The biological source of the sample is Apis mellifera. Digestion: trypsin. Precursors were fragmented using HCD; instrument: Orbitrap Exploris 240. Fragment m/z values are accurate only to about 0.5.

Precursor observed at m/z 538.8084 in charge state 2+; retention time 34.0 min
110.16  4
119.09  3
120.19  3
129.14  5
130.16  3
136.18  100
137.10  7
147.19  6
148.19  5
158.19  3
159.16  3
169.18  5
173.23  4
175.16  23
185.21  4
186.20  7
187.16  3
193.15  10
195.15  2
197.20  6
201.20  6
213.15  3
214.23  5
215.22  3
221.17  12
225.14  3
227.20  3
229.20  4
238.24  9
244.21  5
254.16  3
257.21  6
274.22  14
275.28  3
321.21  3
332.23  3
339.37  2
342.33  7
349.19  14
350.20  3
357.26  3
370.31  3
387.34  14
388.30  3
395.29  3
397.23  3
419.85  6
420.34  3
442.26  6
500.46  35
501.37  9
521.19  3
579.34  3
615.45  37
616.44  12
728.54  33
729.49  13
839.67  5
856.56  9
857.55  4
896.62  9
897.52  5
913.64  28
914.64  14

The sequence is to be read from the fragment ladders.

The precursor at m/z 538.8084, charge 2+, has a neutral mass of 1075.602 Da.

y ions read from the C-terminal end; the starting point is water plus a proton (19.018):
y1 175.16: +156.14 = R
y2 274.22: +99.06 = V
y3 387.34: +113.12 = L/I
y4 500.46: +113.12 = L/I
y5 615.45: +114.99 = D
y6 728.54: +113.09 = L/I
y7 856.56: +128.02 = K/Q
y8 913.64: +57.08 = G
Between the last y ion and the whole peptide (MH+): 162.97 = Y

b-ion ladder, read starting at the N-terminus, from a single proton (1.007):
b2 221.17: +220.16 = a gap that could be G + Y
b3 349.19: +128.02 = K/Q

Peptide: YGQLDLLVR | calculated mass: 1075.603 Da. Caveat: nothing in these steps tells L from I or K from Q.

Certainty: 99%
Peaks accounted for:
y1 +R	175.16
y2 +V	274.22
y3 +L	387.34
y4 +L	500.46
y5 +D	615.45
y6 +L	728.54
y7 +Q	856.56
y8 +G	913.64
b2 +YG	221.17
b3 +Q	349.19
y1-NH3	158.19
y2-NH3	257.21
y3-NH3	370.31
y8-NH3	896.62
b3-NH3	332.23
a2	193.15
a3	321.21
b3 isotope	350.20
y3 isotope	388.30
y4 isotope	501.37
y5 isotope	616.44
y6 isotope	729.49
y7 isotope	857.55
y8-NH3 isotope	897.52
y8 isotope	914.64